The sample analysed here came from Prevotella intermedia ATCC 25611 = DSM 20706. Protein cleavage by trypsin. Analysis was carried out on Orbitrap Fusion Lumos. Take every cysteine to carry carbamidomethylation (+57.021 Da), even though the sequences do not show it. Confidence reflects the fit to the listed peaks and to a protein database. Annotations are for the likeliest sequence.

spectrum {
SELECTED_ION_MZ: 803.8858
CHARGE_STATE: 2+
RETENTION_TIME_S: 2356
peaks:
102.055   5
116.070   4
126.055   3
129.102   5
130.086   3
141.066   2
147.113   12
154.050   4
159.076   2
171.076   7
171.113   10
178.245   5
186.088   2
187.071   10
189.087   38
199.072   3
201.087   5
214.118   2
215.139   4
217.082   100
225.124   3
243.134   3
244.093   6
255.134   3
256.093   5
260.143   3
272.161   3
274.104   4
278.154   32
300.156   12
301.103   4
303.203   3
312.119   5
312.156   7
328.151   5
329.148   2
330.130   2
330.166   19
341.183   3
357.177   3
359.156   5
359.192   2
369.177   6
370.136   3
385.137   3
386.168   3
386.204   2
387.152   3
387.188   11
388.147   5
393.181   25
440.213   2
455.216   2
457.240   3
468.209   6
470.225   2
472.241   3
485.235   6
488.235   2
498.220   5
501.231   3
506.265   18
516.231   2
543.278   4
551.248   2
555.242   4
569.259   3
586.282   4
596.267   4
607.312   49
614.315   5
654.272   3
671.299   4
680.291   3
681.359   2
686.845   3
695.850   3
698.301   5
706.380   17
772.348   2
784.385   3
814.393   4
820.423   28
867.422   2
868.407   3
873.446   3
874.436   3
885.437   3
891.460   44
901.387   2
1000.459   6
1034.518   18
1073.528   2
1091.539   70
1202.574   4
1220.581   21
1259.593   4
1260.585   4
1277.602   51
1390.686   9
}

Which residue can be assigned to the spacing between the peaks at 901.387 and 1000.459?
The residue mass of valine (V) is 99.068, which matches the gap of 99.072.

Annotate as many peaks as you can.
102.055	immonium E
129.102	y1-H2O
130.086	y1-NH3
147.113	y1
159.076	int. GE-CO
171.113	int. LG
186.088	int. AN
187.071	int. GE
189.087	a2
199.072	b2-H2O
201.087	int. GE(me)
214.118	int. NV
215.139	int. TL
217.082	b2
225.124	int. EL-H2O
243.134	int. EL
244.093	int. GEG
260.143	y2-H2O
278.154	y2
300.156	int. ELG
312.119	int. EGE(me)-H2O
312.156	b3-H2O
329.148	int. E(me)AN
330.130	int. EGE(me)
330.166	b3
357.177	int. LGEG
359.192	a4
369.177	b4-H2O
386.168	int. GE(me)AN
386.204	int. ANVT
387.152	int. GEGE(me)
387.188	b4
393.181	y3
488.235	a5
498.220	b5-H2O
506.265	y4
516.231	b5
555.242	b6-H2O
607.312	y5
686.845	y13-H2O²⁺
695.850	y13²⁺
698.301	b7-H2O
706.380	y6
820.423	y7
873.446	y8-H2O
874.436	y8-NH3
891.460	y8
901.387	b9
1000.459	b10
1034.518	y9
1073.528	y10-H2O
1091.539	y10
1202.574	y11-H2O
1220.581	y11
1259.593	y12-H2O
1260.585	y12-NH3
1277.602	y12
1390.686	y13

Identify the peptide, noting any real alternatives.
SELGEGE(me)ANVTLDMK, good, 90%

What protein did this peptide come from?
Uncharacterized protein (CTI16_00195, A0AAJ3RGZ3), residues 280 to 294 (other genes whose proteins hold it: 4).

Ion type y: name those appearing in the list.
y1, y2, y3, y4, y5, y6, y7, y8, y9, y10, y11, y12 and y13.

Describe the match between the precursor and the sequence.
The theoretical m/z is 803.8851, which gives an error of +0.9 ppm.